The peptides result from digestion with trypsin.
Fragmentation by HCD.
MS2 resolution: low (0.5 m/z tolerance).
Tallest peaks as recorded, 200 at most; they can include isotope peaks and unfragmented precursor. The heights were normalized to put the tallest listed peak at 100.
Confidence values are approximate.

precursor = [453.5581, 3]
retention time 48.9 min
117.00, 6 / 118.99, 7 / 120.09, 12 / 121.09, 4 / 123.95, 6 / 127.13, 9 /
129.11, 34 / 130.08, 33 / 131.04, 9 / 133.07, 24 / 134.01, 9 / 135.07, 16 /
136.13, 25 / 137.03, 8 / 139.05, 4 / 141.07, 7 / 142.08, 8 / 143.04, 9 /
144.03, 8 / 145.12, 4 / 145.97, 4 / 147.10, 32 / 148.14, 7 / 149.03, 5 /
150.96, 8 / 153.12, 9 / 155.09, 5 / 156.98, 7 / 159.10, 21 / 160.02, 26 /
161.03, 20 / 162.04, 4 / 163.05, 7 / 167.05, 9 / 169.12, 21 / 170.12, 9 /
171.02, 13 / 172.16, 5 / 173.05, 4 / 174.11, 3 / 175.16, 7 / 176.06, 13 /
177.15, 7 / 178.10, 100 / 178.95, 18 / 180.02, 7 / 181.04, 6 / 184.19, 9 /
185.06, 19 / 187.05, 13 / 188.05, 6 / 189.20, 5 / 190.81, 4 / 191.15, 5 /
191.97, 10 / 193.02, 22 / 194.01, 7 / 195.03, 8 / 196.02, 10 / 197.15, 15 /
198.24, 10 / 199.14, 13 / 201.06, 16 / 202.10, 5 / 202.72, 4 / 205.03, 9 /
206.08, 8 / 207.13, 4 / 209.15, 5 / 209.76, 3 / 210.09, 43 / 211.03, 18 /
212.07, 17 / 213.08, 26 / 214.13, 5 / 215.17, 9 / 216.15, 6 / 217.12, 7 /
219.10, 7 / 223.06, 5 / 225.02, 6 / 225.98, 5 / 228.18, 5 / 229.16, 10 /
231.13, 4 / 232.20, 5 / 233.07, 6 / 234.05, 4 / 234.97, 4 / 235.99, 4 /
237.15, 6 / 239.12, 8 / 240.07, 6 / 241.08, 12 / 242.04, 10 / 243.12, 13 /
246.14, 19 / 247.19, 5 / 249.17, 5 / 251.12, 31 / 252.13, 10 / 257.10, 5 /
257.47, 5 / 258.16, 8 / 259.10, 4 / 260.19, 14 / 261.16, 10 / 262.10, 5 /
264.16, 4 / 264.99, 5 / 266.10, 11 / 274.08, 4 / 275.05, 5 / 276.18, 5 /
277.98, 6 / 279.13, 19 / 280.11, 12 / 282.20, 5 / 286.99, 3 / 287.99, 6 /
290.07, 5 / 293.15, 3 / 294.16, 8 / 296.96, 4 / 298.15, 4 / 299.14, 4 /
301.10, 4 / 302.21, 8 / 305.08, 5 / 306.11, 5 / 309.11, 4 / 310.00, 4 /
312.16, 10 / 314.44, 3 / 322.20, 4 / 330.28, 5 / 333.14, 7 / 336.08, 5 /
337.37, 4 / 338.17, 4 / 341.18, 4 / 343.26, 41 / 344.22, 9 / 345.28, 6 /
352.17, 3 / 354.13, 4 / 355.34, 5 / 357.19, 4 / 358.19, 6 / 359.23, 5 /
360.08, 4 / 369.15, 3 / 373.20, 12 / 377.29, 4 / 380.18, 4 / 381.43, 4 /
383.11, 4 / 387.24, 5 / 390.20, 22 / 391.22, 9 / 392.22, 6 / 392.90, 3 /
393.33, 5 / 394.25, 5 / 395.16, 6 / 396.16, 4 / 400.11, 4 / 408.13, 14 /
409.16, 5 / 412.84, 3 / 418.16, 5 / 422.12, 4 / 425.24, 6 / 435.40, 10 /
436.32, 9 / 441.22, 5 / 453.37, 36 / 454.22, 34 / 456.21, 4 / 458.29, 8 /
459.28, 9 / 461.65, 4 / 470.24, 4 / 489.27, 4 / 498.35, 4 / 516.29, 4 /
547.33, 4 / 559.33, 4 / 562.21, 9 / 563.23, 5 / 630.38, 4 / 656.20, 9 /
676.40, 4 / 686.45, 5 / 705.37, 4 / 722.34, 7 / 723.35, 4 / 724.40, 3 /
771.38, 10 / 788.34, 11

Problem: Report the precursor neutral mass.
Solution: 1357.652 Da [(m/z − 1.00728) × 3].

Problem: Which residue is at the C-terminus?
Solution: Lysine (K)

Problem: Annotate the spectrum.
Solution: y1 = 147.10, y2 = 246.14, y3 = 343.26, y4 = 458.29, b2 = 258.16, b3 = 373.20, b6 = 788.34, y1-H2O = 129.11, imm W = 159.10

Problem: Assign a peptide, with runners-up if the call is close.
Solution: KEDWNDIDPVK
Match confidence: 0.99
Next best: n/a

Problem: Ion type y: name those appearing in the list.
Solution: y1, y2, y3 and y4.

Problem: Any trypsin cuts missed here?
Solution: The number of missed sites is 1: after K1.